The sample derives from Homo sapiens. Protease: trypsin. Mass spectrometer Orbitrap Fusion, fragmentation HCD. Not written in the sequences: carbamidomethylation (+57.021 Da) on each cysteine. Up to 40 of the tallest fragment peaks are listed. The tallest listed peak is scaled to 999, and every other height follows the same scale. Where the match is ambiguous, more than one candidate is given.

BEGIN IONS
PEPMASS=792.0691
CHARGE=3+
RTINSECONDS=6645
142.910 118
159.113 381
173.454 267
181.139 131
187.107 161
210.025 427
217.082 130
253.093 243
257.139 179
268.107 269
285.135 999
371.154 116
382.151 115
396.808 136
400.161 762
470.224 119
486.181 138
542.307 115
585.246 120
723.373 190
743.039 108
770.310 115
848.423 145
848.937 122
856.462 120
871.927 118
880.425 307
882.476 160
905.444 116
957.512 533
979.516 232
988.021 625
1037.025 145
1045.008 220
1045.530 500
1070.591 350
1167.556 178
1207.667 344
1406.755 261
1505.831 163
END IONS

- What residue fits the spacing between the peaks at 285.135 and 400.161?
  The spacing comes out at 115.026. That corresponds to aspartate (D), residue mass 115.027.

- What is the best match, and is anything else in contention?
  FHDPDSAVVAQHLTNTVFVDR(+6.02)
Confidence: near certain

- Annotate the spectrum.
  181.139 y1
253.093 internal HD
257.139 a2
285.135 b2
371.154 internal PDSA
382.151 b3-H2O
400.161 b3
470.224 internal PDSAV
542.307 y4
770.310 b7
856.462 y7
957.512 y8
979.516 y18-NH3^2
988.021 y18^2
1037.025 y19-NH3^2
1045.530 y19^2
1070.591 y9
1167.556 b11
1207.667 y10
1406.755 y12
1505.831 y13

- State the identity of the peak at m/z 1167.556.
  m/z 1167.556 = b11; the first 11 residues (FHDPDSAVVAQ), charge 1+.

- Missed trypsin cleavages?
  No site was missed.

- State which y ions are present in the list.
  y1, y4, y7, y8, y9, y10, y12, y13, y18 and y19.

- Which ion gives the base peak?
  The peak at m/z 285.135 is assigned to b2, which represents the first 2 residues (FH), charge 1+.